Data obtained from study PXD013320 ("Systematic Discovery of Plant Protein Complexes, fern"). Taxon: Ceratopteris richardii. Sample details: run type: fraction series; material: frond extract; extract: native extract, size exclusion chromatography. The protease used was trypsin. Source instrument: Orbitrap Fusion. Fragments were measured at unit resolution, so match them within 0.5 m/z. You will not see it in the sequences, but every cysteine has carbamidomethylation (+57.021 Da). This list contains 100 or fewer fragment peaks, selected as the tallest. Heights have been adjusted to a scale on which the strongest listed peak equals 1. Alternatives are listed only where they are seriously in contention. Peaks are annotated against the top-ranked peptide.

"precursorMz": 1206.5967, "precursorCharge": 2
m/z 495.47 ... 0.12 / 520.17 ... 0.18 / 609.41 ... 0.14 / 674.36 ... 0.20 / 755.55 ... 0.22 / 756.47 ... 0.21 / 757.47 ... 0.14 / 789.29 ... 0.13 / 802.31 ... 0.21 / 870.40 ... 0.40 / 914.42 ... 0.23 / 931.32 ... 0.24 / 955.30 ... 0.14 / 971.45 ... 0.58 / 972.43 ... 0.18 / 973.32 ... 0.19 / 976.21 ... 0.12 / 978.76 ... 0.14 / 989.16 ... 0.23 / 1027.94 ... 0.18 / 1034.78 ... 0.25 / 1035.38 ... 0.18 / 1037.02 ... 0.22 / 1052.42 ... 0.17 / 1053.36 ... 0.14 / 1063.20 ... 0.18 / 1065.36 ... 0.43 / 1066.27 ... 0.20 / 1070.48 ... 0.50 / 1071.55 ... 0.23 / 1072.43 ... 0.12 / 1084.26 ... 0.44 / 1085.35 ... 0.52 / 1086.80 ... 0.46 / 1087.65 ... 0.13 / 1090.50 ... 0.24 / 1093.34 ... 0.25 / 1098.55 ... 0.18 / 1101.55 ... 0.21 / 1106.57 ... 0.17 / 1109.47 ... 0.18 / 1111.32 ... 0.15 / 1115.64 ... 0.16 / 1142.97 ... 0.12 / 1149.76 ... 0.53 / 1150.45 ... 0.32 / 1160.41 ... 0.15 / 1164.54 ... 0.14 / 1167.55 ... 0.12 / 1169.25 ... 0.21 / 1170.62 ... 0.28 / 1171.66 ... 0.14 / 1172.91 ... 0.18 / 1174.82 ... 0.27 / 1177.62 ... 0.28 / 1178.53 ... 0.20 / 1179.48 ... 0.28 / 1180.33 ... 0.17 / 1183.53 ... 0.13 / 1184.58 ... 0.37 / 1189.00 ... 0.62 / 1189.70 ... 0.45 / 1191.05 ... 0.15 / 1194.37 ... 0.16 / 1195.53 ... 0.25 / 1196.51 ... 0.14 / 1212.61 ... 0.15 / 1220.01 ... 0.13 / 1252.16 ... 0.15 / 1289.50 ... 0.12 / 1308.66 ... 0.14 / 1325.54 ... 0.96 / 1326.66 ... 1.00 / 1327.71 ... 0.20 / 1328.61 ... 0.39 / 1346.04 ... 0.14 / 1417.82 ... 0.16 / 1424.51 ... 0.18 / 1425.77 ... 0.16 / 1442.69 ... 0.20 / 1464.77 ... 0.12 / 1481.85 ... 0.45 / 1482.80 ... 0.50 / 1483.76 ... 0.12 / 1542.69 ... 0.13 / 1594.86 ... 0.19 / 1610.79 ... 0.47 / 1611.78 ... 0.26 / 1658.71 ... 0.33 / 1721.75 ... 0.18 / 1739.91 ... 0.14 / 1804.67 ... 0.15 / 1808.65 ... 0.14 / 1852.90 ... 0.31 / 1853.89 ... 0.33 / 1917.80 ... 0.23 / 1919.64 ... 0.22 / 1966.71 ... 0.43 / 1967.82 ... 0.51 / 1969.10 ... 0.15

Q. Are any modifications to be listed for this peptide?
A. No, none to report.

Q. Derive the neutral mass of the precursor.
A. 2411.179 Da = 2 × (m/z − 1.00728).

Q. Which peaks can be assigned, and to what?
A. 674.36 is b6; 802.31 is b7; 870.40 is y7; 931.32 is b8; 971.45 is y8; 972.43 is y8 13C; 1065.36 is y18 2+; 1149.76 is y20 2+; 1183.53 is b11-NH3; 1195.53 is y10-NH3; 1196.51 is y10-NH3 13C; 1212.61 is y10; 1308.66 is y11-NH3; 1325.54 is y11; 1326.66 is y11 13C; 1328.61 is b12; 1464.77 is y13-NH3; 1481.85 is y13; 1482.80 is y13 13C; 1542.69 is b14; 1610.79 is y14; 1611.78 is y14 13C; 1804.67 is b16; 1852.90 is y16; 1853.89 is y16 13C; 1917.80 is b17

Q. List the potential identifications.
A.
1. NPAYNNQEGVLQLTDFLNYAK, 99%

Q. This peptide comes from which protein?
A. glycerophosphodiester phosphodiesterase (KP509_08G056600, A0A8T2UE80), residues 516 to 536.

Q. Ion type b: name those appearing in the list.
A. b6, b7, b8, b12, b14, b16 and b17.

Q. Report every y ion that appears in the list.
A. y7, y8, y10, y11, y13, y14, y16, y18 and y20.